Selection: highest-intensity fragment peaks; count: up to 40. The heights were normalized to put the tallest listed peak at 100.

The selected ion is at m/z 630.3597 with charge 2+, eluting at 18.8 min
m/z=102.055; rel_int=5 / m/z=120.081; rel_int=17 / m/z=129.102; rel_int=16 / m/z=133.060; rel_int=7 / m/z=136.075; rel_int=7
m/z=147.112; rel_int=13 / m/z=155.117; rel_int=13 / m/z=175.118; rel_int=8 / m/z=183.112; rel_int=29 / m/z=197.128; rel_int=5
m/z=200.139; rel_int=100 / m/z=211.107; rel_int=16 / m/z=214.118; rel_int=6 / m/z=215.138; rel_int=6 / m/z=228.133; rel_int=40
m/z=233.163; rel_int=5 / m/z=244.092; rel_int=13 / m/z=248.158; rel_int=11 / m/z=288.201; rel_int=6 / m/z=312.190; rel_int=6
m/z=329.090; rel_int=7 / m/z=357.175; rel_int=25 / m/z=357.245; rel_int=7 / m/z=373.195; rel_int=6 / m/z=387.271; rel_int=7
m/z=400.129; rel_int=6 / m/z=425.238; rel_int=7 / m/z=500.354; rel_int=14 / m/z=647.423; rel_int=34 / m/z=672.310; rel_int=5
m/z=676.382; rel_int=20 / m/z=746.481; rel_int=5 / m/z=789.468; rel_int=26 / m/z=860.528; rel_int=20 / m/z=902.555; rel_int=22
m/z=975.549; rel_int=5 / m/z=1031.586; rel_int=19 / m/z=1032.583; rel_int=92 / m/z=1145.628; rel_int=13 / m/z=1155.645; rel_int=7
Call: NLGDNVFLVIR
Probability correct: 0.99
Modifications: none | Molecular formula: C57H94N16O16 | Monoisotopic mass: 1258.7034 Da | Mass error: +1.2 ppm | Backbone bonds with an ion: 9 of 10 | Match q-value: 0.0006 | Protein: Aspartate--tRNA ligase, mitochondrial (maspS, Q55C99) | Protein positions: 103-113
Peak identities:
- 200.14: a2
- 1032.58: y9
- 228.13: b2
- 647.42: y5
- 860.53: y7
- 120.08: imm(F)
- 211.11: b2-NH3
- 500.35: y4
- 175.12: y1
- 387.27: y3
- 214.12: internal-NV
- 288.20: y2
- 975.55: y8
- 746.48: y6

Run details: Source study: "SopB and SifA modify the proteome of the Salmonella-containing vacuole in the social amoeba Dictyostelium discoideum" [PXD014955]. Species in the dataset: Dictyostelium discoideum and Salmonella enterica subsp. enterica serovar Typhimurium str. 14028S. The sample: fraction: gel slice 4. Digestion enzyme: trypsin. Fragmentation: HCD; instrument: Q Exactive.